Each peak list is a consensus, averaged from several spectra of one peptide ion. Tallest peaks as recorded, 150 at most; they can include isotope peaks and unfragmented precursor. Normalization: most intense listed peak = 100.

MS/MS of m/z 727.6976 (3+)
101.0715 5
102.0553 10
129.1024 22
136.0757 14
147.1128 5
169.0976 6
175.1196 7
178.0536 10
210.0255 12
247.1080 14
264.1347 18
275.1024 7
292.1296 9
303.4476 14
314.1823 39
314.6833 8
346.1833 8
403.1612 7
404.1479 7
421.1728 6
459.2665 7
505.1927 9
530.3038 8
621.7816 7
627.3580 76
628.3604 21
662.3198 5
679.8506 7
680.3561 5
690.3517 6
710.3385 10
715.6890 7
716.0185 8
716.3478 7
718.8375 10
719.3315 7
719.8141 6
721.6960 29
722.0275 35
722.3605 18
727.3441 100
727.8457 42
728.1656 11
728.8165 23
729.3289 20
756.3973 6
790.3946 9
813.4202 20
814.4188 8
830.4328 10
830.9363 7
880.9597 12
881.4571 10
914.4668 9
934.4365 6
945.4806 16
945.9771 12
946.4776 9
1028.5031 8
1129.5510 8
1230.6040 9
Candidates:
1) QYETSTLKTTNTGEPAINGR (0.99)
Modifications: none | Order not fixed by the main ion series: Q1-Y2, S5-L7, N18-G19
Peak annotations: a1 at 101.0715, immonium E at 102.0553, immonium Y at 136.0757, internal PA at 169.0976, y1 at 175.1196, a2 at 264.1347, b2-NH3 at 275.1024, b2 at 292.1296, y6++ at 314.1823, y6++ isotope at 314.6833, y3 at 346.1833, b3-H2O at 403.1612, b3-NH3 at 404.1479, b3 at 421.1728, y4 at 459.2665, b4-NH3 at 505.1927, y5 at 530.3038, y6 at 627.3580, y6 isotope at 628.3604, y13++ at 679.8506, y13++ isotope at 680.3561, parent-H2O+++ at 721.6960, parent-H2O+++ isotope at 722.0275, parent-H2O+++ 2nd isotope at 722.3605, y7 at 756.3973, y8 at 813.4202, y8 isotope at 814.4188, y16++ at 830.4328, y16++ isotope at 830.9363, y17++ at 880.9597, y17++ isotope at 881.4571, y9 at 914.4668, y18++ at 945.4806, y18++ isotope at 945.9771, y18++ 2nd isotope at 946.4776, y10 at 1028.5031, y11 at 1129.5510, y12 at 1230.6040

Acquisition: The analysed material came from Escherichia coli. The spectra were recorded with HCD fragmentation.